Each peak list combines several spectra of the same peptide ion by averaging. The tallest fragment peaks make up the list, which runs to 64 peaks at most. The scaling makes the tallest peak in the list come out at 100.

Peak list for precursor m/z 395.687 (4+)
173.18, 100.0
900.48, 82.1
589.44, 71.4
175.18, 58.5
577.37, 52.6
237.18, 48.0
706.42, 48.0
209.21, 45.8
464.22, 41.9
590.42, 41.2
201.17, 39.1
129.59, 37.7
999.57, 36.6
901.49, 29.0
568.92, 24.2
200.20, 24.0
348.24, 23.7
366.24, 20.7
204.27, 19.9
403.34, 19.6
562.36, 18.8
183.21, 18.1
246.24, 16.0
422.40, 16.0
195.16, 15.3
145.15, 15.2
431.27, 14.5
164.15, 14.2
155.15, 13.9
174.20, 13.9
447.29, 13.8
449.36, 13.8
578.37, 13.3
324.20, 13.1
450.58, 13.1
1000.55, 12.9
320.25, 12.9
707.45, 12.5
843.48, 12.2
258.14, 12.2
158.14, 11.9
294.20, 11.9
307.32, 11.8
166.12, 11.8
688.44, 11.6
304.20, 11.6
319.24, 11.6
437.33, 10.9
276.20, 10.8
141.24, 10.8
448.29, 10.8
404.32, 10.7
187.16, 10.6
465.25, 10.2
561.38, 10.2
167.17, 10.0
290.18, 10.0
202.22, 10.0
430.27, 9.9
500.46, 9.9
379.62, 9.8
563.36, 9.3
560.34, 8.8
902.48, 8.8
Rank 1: SGAEVHVGHELC(cam)ER, probability 0.99
Molecular formula: C64H102N22O23S
Order not fixed by the main ion series: S1-G2, A3-E4
Peaks accounted for: y1 175.18 | y2 304.20 | y3 464.22 | y4 577.37 | y5 706.42 | y6 843.48 | y6^2+ 422.40 | y7 900.48 | y8 999.57 | y8^2+ 500.46 | y9^2+ 568.92 | b2 145.15 | b4^2+ 173.18 | y1-NH3 158.14 | y3 isotope 465.25 | y4 isotope 578.37 | y5 isotope 707.45 | y7 isotope 901.49 | y8 isotope 1000.55

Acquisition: organism=Zea mays. Which fragmentation method? HCD. Expect fragment mass errors of up to 0.5 m/z.